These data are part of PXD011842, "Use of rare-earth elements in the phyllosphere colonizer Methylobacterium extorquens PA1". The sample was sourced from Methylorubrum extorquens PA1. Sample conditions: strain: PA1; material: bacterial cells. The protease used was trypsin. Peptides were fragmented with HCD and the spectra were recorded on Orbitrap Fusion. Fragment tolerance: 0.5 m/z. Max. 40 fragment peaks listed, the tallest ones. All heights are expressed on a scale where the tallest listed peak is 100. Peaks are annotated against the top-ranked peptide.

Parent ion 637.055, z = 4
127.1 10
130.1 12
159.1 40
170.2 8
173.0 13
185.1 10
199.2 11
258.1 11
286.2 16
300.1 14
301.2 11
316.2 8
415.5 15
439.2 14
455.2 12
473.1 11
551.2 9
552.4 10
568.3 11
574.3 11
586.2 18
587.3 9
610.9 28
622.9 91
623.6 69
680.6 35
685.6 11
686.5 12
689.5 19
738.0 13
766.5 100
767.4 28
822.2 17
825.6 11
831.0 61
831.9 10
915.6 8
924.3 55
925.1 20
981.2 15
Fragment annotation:
439.2: y3
552.4: y4
689.5: y5
574.3: y9++
622.9: y10++
680.6: y11++
738.0: y12++
766.5: y13++
831.0: y14++
924.3: y15++
173.0: b2
473.1: b5
586.2: b6
455.2: b5-H2O
568.3: b6-H2O
159.1: W immonium
What it could be:
1. GDQTAIIWEGDDPNESKHITYR (99%)
Formula: C110H165N31O39; Calculated monoisotopic mass: 2544.1881 Da; Share of listed intensity explained: 58%; Backbone bonds with an ion: 13 of 21; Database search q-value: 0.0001; From protein: Acetyl-coenzyme A synthetase (acsA, A9W5V0); Position in protein: 89-110; Protein's organism: Methylorubrum extorquens; Precursor neutral mass: 2544.191 Da; Stretches of unproven order: G1-D2, Q3-A5, N14-K17, T20-R22